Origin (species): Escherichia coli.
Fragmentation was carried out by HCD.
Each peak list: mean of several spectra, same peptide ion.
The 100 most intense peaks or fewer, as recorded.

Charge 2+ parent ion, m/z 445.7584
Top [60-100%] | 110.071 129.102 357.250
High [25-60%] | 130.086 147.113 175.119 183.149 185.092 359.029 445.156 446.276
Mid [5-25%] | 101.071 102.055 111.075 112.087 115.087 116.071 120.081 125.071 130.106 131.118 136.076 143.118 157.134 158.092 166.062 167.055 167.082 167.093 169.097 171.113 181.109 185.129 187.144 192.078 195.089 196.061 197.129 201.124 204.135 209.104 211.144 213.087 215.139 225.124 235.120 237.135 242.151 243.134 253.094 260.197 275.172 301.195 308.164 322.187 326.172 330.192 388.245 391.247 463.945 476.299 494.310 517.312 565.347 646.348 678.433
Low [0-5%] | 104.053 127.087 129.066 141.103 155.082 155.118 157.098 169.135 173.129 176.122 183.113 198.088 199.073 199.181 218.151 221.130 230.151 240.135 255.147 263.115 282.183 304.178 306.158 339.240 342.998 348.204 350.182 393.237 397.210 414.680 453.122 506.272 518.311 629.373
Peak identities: 147.11 = y1 +K, 260.20 = y2 +L, 357.25 = y3 +P, 494.31 = y4 +H, 565.35 = y5 +A, 678.43 = y6 +L, 388.25 = y7++ +P, 213.09 = b2 +DP, 326.17 = b3 +L, 397.21 = b4 +A, 129.10 = y1-H2O, 130.09 = y1-NH3, 339.24 = y3-H2O, 476.30 = y4-H2O, 308.16 = b3-H2O, 185.09 = a2, 282.18 = internal PLA, 306.16 = internal AHP, 322.19 = internal LAH, 348.20 = internal HPL, 629.37 = internal PLAHPL, 110.07 = immonium H, 111.08 = immonium H iso1, 130.11 = y1-H2O iso1
Best candidate: DPLAHPLK
Probability correct: 99%
PTMs: none | Formula: C41H67N11O11 | Calculated monoisotopic mass: 889.5022 Da | Matched intensity: 43% | Backbone bonds with an ion: 7 of 7 | Protein match: Biotin sulfoxide reductase (bisC, P20099)